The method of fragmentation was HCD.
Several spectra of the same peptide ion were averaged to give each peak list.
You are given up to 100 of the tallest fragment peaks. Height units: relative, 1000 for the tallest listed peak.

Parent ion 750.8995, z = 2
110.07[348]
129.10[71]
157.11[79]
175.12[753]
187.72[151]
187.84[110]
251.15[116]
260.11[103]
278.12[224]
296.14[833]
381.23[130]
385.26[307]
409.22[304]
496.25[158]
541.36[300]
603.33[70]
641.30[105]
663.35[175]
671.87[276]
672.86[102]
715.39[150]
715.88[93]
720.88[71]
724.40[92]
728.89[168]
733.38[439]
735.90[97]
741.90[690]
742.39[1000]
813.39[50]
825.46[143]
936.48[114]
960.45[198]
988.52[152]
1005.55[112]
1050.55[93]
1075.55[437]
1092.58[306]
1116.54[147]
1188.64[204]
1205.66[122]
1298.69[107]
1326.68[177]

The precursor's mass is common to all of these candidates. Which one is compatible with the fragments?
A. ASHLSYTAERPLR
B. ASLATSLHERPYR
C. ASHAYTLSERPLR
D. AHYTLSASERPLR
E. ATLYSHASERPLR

A: ASHLSYTAERPLR.

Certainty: secure, 99%
Peak labels: 175.12 -> y1, 385.26 -> y3, 541.36 -> y4, 1005.55 -> y8, 1092.58 -> y9, 1205.66 -> y10, 603.33 -> y10²⁺, 671.87 -> y11²⁺, 715.39 -> y12²⁺, 296.14 -> b3, 409.22 -> b4, 496.25 -> b5, 960.45 -> b9, 1116.54 -> b10, 1326.68 -> b12, 157.11 -> y1-H2O, 825.46 -> y7-NH3, 988.52 -> y8-NH3, 1075.55 -> y9-NH3, 1188.64 -> y10-NH3, 663.35 -> y11-NH3²⁺, 278.12 -> b3-H2O, 641.30 -> b6-H2O, 813.39 -> b8-H2O, 381.23 -> a4, 1298.69 -> a12, 741.90 -> p-H2O²⁺, 742.39 -> p-NH3²⁺, 251.15 -> HL internal, 110.07 -> imm. H, 715.88 -> y12²⁺ 13C